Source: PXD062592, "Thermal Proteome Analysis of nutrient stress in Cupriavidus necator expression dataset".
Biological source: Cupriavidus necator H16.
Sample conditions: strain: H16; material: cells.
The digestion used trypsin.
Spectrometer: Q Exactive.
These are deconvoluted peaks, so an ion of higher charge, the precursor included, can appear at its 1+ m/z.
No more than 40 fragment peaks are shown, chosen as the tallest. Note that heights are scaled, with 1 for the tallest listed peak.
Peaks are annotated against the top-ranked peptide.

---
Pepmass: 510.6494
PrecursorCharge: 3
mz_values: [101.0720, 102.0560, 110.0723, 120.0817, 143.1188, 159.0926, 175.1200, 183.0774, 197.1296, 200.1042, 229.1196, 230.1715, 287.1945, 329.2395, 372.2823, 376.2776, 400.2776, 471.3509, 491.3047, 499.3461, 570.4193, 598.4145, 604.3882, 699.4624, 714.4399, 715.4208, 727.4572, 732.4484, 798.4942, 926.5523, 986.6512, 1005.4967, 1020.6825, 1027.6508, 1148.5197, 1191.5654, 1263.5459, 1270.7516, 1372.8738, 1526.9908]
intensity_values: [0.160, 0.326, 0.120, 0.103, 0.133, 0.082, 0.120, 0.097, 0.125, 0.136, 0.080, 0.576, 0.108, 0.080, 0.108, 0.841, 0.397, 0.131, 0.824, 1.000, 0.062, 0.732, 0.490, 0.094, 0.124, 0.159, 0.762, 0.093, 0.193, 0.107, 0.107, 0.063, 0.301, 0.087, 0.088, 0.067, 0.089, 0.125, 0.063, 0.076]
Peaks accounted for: 376.2776: y1; 491.3047: y2; 604.3882: y3; 732.4484: y4; 287.1945: b1; 400.2776: b2; 499.3461: b3; 598.4145: b4; 727.4572: b5; 798.4942: b6; 926.5523: b7; 714.4399: y4-H2O; 715.4208: y4-NH3; 372.2823: a2; 471.3509: a3; 570.4193: a4; 699.4624: a5; 200.1042: internal AQ; 229.1196: internal VE; 101.0720: imm(Q); 102.0560: imm(E); 230.1715: tag ion
Best match: [+229.1629]-GLVVEAQLDK[+229.1629] (very high)
Modifications: a TMT 6/10/11-plex tag on the N-terminus and a TMT 6/10/11-plex tag on K10
Error: +2.2 ppm
Explained intensity: 80%
Bond coverage: 9 of 9
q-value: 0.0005
Source protein: Translation initiation factor IF-2 (infB, Q0K9B9)